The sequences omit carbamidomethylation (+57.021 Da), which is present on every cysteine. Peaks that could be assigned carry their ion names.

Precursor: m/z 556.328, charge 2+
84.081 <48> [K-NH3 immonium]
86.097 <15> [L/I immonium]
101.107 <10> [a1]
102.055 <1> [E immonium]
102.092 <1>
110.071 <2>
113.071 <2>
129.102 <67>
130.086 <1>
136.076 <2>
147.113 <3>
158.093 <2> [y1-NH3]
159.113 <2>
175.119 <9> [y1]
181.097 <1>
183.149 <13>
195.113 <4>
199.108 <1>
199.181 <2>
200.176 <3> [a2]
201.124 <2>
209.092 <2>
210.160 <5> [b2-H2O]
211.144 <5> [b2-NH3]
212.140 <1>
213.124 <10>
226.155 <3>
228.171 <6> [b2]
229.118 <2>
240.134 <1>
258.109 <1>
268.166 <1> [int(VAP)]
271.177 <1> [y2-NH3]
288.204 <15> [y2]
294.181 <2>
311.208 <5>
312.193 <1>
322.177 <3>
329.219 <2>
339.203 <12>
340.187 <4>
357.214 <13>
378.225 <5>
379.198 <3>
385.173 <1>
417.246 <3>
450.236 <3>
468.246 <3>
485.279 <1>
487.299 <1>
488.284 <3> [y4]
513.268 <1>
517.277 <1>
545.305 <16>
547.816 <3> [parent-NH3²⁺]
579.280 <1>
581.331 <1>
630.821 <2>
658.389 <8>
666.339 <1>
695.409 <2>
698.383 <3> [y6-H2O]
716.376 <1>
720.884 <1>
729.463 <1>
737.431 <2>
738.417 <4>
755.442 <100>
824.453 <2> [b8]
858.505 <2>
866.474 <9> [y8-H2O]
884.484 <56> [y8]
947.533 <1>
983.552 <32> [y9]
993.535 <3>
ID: KVAPIN(+0.98)EAIR - favoured, 75%; or something unlisted - outside chance, 25%

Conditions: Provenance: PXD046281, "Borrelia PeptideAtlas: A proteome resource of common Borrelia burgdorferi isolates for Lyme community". The origin of the sample is Borreliella burgdorferi. Experimental condition: run type: fraction series; strain: B31-5A4; extract: total proteome, high pH reversed-phase fractionation; fraction: fraction 13.